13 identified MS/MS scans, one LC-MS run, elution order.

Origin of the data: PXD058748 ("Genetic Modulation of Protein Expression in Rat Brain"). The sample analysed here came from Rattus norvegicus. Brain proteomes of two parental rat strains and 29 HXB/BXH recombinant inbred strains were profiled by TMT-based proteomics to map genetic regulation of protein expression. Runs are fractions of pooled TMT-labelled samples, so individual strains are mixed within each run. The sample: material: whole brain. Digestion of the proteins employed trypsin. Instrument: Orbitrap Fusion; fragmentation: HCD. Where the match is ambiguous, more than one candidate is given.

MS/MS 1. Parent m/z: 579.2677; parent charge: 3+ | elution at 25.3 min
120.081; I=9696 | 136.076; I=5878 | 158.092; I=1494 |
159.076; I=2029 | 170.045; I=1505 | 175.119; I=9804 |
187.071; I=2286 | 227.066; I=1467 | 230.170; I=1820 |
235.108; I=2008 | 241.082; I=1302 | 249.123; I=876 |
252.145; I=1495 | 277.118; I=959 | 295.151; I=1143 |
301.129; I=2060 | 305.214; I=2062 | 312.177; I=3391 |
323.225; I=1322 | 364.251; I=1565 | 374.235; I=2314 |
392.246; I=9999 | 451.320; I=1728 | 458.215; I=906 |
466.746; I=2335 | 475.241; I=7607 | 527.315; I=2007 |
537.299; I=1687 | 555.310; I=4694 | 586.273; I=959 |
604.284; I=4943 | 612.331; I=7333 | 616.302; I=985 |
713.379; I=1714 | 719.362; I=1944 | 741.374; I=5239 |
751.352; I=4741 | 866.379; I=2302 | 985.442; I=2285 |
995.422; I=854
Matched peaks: F immonium 120.081; Y immonium 136.076; y1-NH3 158.092; int. GE-CO 159.076; y1 175.119; int. GE 187.071; int. FE-CO 249.123; int. FE 277.118; y2-NH3 295.151; int. YH 301.129; cleaved tag 305.214; y2 312.177; a1 364.251; b1 392.246; y3-NH3 458.215; y3 475.241; a2 527.315; b2-H2O 537.299; b2 555.310; y4-H2O 586.273; y4 604.284; b3 612.331; a4 713.379; b4 741.374; y5 751.352; y6 866.379; b6 985.442; y7 995.422
Candidate peptides: {"[TMTpro]-SYGEEDFEYHR": "almost certain"}
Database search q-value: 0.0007; Residues the ladder does not order: none

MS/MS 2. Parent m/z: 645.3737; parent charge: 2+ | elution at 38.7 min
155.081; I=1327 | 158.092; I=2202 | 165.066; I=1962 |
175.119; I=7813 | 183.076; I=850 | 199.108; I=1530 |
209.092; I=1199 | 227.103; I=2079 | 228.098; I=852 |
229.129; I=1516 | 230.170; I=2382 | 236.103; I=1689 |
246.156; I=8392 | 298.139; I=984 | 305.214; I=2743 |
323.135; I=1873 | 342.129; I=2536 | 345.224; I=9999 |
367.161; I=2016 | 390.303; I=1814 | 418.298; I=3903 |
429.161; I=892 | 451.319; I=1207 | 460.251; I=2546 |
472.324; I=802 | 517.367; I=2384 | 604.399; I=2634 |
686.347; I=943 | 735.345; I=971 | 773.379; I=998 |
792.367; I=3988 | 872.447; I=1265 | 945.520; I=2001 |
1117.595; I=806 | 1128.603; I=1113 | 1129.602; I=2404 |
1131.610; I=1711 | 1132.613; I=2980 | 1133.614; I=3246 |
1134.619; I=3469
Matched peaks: y1-NH3 158.092; y1 175.119; int. PE-CO 199.108; int. PE-H2O 209.092; int. PE 227.103; y2-NH3 229.129; y2 246.156; cleaved tag 305.214; int. PED 342.129; y3 345.224; a1 390.303; b1 418.298; int. SPED 429.161; y4 460.251; b2 517.367; b3 604.399; y6 686.347; y7 773.379; y8 872.447; b6 945.520
Candidate peptides: {"[TMTpro]-LVSPEDVAR": "almost certain"}
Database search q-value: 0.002; Source protein: Heat shock 70 kDa protein 14 (Hspa14, Q6AYB4); Protein positions: 110-118; Residues the ladder does not order: P4-E5

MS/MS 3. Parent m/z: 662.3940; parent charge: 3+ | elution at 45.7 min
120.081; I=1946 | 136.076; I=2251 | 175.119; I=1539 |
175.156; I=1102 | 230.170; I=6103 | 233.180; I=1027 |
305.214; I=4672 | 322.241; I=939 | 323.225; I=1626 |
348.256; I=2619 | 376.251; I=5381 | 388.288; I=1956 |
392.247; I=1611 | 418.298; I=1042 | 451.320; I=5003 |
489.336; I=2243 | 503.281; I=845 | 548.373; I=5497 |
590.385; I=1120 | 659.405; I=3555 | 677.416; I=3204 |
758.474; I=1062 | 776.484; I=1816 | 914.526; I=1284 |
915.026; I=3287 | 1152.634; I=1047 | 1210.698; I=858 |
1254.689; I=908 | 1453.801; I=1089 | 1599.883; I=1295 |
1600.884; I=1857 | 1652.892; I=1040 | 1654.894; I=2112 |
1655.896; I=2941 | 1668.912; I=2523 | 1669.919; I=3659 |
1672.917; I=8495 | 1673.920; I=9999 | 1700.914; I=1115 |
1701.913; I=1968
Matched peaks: Y immonium 136.076; cleaved tag 305.214; a1 348.256; b1 376.251; y1 451.320; b2 489.336; y2 548.373; b3 590.385; b4-H2O 659.405; b4 677.416; b5-H2O 758.474; b5 776.484
Candidate peptides: {"[TMTpro]-ALTSVVNYREPK[TMTpro]": "almost certain"}
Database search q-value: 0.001; Source protein: Cullin 2 (Cul2, D4A0H4); Protein positions: 371-382; Residues the ladder does not order: V6-E10

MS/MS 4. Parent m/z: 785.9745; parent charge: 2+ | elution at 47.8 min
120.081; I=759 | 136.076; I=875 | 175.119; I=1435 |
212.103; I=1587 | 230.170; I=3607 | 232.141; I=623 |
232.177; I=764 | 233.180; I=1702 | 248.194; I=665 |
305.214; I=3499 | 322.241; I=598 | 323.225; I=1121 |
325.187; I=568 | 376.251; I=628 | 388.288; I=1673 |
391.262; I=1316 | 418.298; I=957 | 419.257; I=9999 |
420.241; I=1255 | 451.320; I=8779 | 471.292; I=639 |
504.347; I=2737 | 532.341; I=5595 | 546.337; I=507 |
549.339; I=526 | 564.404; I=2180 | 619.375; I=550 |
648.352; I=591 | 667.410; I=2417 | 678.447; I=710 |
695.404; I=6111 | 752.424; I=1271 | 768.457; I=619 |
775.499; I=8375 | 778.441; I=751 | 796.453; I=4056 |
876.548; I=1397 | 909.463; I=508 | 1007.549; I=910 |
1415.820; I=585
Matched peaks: Y immonium 136.076; int. PN 212.103; cleaved tag 305.214; int. PNI 325.187; a1 391.262; b1 419.257; y1 451.320; a2 504.347; b2 532.341; y2 564.404; a3 667.410; y3 678.447; b3 695.404; a4 768.457; y4 775.499; b4-H2O 778.441; b4 796.453; y5 876.548; b6 1007.549
Candidate peptides: {"[TMTpro]-NLYTPNIK[TMTpro]": "almost certain"}
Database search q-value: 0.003; Source protein: Protein TANC2 (Tanc2, F1LTE0); Protein positions: 857-864; Residues the ladder does not order: none

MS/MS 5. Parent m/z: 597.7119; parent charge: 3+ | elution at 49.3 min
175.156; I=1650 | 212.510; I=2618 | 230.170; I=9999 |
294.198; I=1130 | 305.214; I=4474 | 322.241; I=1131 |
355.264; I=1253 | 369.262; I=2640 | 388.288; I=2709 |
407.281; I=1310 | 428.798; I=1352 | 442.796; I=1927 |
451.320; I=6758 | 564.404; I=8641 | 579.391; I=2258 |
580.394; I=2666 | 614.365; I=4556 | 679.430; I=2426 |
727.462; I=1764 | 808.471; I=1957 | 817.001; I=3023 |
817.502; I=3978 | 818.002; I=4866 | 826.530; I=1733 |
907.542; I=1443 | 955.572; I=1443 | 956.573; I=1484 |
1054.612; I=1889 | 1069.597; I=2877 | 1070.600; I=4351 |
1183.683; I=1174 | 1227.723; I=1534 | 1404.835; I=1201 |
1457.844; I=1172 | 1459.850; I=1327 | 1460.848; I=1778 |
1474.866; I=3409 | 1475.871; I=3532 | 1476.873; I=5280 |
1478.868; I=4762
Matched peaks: cleaved tag 305.214; b1++ 369.262; b2++ 442.796; y1 451.320; y2 564.404; b5++ 614.365; y3 679.430; y4 808.471; y5 907.542; y6 1054.612; b5 1227.723
Candidate peptides: {"[TMTpro]-K[TMTpro]FVEDLK[TMTpro]": "highly likely"}
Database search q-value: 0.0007; Residues the ladder does not order: none

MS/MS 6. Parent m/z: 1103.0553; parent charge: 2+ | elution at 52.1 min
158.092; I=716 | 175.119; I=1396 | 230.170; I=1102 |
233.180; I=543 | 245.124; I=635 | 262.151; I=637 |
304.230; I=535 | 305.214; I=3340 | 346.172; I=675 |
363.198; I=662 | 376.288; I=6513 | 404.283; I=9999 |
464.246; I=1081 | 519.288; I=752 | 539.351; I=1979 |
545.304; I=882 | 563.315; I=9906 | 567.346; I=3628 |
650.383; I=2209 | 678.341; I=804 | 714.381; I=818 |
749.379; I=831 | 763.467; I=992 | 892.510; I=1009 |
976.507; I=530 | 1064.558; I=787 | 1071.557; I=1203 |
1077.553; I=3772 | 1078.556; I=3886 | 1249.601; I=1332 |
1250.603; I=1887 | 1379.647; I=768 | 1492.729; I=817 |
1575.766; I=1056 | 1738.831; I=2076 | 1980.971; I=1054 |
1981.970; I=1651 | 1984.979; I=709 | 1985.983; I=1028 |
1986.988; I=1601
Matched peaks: y1-NH3 158.092; y1 175.119; y2-NH3 245.124; y2 262.151; cleaved tag 305.214; y3-NH3 346.172; y3 363.198; a1 376.288; b1 404.283; y4 464.246; a2 539.351; y5-H2O 545.304; y5 563.315; b2 567.346; b3-CH4SO 650.383; y6 678.341; b3 714.381; y7 749.379; b4-CH4SO 763.467; b5-CH4SO 892.510; y9 976.507; b7-CH4SO 1064.558; y10 1077.553; y10 13C 1078.556; y12 1249.601; y12 13C 1250.603
Candidate peptides: {"[TMTpro]-VYM[Oxidation]LEGDTQVADVTTSR": "almost certain"}
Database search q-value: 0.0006; Source protein: Fatty acid synthase (Fasn, P12785); Protein positions: 1067-1083; Residues the ladder does not order: L4-E5, G6-D7, Q9-V10

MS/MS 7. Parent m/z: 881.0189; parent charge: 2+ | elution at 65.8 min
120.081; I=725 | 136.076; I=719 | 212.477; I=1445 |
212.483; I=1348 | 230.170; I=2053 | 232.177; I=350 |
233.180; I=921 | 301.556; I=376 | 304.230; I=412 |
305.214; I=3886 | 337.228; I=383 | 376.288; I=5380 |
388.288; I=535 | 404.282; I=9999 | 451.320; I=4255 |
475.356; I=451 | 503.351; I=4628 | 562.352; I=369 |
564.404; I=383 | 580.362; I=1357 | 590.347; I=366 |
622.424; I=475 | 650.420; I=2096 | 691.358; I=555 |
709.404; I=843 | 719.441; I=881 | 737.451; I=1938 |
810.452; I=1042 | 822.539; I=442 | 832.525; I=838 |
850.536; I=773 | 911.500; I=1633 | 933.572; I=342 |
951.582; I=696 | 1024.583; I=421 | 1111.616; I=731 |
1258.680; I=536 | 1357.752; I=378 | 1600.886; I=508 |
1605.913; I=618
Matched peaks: F immonium 120.081; cleaved tag 305.214; a1 376.288; b1 404.282; y1 451.320; a2 475.356; b2 503.351; y2-H2O 562.352; y2 580.362; a3 622.424; b3 650.420; y3 709.404; b4-H2O 719.441; b4 737.451; y4 810.452; a5 822.539; b5-H2O 832.525; b5 850.536; y5 911.500; b6-H2O 933.572; b6 951.582; y6 1024.583; y7 1111.616; y8 1258.680; y9 1357.752
Candidate peptides: {"[TMTpro]-VVFSLTTEEK[TMTpro]": "almost certain"}
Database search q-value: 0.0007; Source protein: Tetratricopeptide repeat protein 5 (Ttc5, Q5BK48); Protein positions: 341-350; Residues the ladder does not order: none

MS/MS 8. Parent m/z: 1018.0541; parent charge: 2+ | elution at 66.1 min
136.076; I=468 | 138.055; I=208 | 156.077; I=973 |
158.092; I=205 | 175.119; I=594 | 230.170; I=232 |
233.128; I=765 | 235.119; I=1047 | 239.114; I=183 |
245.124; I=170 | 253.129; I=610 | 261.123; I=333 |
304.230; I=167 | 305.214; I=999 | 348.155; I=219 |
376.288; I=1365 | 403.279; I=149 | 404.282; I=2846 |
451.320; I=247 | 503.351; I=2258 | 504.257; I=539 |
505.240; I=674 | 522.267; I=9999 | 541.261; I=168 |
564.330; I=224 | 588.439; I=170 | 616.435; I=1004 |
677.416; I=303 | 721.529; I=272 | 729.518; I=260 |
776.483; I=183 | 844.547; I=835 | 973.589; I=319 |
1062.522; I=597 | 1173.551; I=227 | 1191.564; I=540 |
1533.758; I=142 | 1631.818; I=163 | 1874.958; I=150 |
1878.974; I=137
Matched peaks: Y immonium 136.076; y1-NH3 158.092; y1 175.119; int. PY-CO 233.128; y2-NH3 245.124; int. PY 261.123; cleaved tag 305.214; int. PYS 348.155; a1 376.288; b1 404.282; b2 503.351; y4-H2O 504.257; y4-NH3 505.240; y4 522.267; int. PTAGVD 541.261; a3 588.439; b3 616.435; b4 729.518; b5 844.547; b6 973.589; y10 1062.522; y11-H2O 1173.551; y11 1191.564; y15 1631.818
Candidate peptides: {"[TMTpro]-VVILDEPTAGVDPYSR": "almost certain"}
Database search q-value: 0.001; Source protein: P-type phospholipid transporter (Abca1, A0A8I5ZLK5); Protein positions: 1053-1068; Residues the ladder does not order: P7-D12, P13-S15

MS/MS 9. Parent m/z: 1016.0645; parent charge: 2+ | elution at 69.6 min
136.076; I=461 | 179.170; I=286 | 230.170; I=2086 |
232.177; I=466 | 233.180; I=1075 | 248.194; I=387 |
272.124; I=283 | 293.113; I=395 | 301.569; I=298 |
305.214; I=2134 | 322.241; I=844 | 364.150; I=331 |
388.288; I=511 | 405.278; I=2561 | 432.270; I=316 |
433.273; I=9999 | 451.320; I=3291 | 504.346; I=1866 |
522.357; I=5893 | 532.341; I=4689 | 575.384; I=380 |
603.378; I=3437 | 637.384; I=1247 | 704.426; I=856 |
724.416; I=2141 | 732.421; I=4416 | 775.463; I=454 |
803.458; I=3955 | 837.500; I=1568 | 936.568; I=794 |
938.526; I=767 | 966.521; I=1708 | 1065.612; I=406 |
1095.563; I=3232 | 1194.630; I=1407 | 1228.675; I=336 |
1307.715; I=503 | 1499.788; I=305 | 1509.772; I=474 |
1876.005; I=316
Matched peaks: Y immonium 136.076; int. AEA 272.124; int. YE 293.113; cleaved tag 305.214; int. EAY 364.150; a1 405.278; b1 433.273; y1 451.320; a2 504.346; y2 522.357; b2 532.341; a3 575.384; b3 603.378; y3 637.384; a4 704.426; y4 724.416; b4 732.421; a5 775.463; b5 803.458; y5 837.500; y6 936.568; a6 938.526; b6 966.521; y7 1065.612; b7 1095.563; b8 1194.630; y8 1228.675; b9 1307.715; y11 1499.788; b11 1509.772
Candidate peptides: {"[TMTpro]-QVAEAYEVLSDAK[TMTpro]": "almost certain"}
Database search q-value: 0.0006; Residues the ladder does not order: none

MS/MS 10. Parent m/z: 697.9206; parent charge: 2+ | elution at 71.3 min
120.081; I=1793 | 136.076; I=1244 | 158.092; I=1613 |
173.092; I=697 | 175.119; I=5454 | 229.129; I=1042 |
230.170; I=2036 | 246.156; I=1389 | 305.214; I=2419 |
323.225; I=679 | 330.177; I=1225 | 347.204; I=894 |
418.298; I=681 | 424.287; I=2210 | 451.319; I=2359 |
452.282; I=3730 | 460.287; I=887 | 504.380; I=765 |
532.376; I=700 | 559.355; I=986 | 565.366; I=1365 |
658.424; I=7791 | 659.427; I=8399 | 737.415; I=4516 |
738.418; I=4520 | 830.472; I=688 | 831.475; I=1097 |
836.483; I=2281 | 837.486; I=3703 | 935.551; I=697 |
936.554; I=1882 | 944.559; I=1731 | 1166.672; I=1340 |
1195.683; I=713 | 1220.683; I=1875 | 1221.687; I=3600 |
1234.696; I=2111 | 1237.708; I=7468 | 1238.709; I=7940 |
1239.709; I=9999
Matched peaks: F immonium 120.081; y1-NH3 158.092; y1 175.119; y2-NH3 229.129; y2 246.156; cleaved tag 305.214; y3-NH3 330.177; y3 347.204; a1 424.287; b1 452.282; y4 460.287; y5 559.355; b2 565.366; y6 658.424; b4 737.415; y8 830.472; b5 836.483; b6 935.551
Candidate peptides: {"[TMTpro]-FLGDVVLTAR": "almost certain"}
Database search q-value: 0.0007; Residues the ladder does not order: G3-D4

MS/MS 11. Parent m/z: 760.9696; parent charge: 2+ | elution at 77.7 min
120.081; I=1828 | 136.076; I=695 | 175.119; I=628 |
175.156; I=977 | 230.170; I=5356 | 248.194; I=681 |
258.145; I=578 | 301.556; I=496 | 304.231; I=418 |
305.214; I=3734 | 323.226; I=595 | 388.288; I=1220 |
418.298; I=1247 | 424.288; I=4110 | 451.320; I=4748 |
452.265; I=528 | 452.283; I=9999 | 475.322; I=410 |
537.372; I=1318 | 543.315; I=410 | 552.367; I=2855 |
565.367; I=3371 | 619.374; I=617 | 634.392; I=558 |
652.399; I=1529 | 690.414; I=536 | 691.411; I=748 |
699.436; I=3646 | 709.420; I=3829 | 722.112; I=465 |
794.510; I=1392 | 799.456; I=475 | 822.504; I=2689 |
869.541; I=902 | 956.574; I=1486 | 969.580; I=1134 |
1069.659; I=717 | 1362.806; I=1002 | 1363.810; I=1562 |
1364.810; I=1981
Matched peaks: F immonium 120.081; int. ISG 258.145; cleaved tag 305.214; a1 424.288; y1 451.320; b1 452.283; a2 537.372; y2 552.367; b2 565.367; b3-H2O 634.392; b3 652.399; b4-H2O 691.411; y3 699.436; b4 709.420; y4-H2O 794.510; b5 822.504; y5 869.541; y6 956.574; b6 969.580; y7 1069.659
Candidate peptides: {"[TMTpro]-FISGIFTK[TMTpro]": "almost certain"}
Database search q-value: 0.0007; Source protein: Arf-GAP with GTPase, ANK repeat and PH domain-containing protein 2 (Agap2, Q8CGU4); Protein positions: 341-348; Residues the ladder does not order: none

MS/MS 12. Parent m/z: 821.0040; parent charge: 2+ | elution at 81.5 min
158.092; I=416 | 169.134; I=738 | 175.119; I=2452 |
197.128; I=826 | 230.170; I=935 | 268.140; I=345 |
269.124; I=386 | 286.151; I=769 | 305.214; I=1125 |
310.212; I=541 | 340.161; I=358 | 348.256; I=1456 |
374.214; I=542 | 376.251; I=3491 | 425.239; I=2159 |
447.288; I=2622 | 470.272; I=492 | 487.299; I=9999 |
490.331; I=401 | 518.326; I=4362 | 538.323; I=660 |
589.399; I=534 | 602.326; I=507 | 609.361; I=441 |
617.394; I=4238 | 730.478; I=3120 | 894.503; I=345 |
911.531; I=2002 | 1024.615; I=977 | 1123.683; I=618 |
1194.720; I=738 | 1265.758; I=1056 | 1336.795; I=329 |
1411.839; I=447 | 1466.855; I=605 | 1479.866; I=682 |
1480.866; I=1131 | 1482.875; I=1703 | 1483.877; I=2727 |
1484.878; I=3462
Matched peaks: y1-NH3 158.092; int. PV-CO 169.134; y1 175.119; int. PV 197.128; y2-NH3 286.151; cleaved tag 305.214; int. VLP 310.212; a1 348.256; y3 374.214; b1 376.251; int. PVLD 425.239; b2 447.288; y4-NH3 470.272; y4 487.299; a3 490.331; b3 518.326; int. PVLDL 538.323; a4 589.399; y5 602.326; int. PVLDLA 609.361; b4 617.394; b5 730.478; y8-NH3 894.503; y8 911.531; y9 1024.615; y10 1123.683; y11 1194.720; y12 1265.758
Candidate peptides: {"[TMTpro]-AAAVLPVLDLAQR": "almost certain"}
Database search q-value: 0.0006; Source protein: NADH dehydrogenase [ubiquinone] flavoprotein 2, mitochondrial (Ndufv2, P19234); Protein positions: 75-87; Residues the ladder does not order: P6-L8, A11-Q12

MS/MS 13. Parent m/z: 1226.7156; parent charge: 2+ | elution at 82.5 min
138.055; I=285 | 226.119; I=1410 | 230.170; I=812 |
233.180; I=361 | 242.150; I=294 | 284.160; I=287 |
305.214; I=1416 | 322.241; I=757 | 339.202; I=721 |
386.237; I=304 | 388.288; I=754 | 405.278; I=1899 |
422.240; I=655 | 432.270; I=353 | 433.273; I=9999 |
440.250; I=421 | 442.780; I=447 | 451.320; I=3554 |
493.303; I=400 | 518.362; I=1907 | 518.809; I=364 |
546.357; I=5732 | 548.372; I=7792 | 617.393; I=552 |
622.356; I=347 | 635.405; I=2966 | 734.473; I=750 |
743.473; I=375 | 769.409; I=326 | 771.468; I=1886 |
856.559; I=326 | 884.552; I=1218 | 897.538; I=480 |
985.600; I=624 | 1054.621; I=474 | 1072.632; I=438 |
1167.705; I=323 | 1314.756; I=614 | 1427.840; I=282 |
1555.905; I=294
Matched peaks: int. PQ 226.119; int. QL 242.150; int. VSP 284.160; cleaved tag 305.214; int. LPQ 339.202; a1 405.278; b1 433.273; int. PQLT 440.250; y1 451.320; a2 518.362; b2 546.357; y2 548.372; y3-H2O 617.393; y3 635.405; y4 734.473; a4 743.473; b4 771.468; a5 856.559; b5 884.552; y5 897.538; b6 985.600; b7-H2O 1054.621; b7 1072.632; b8-H2O 1167.705; b9 1314.756; b10 1427.840; b11 1555.905
Candidate peptides: {"[TMTpro]-QLPQLTSLELQYVSPK[TMTpro]": "almost certain"}
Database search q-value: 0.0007; Source protein: Serine/threonine-protein kinase mTOR (Mtor, P42346); Protein positions: 2114-2129; Residues the ladder does not order: P3-Q4, L8-E9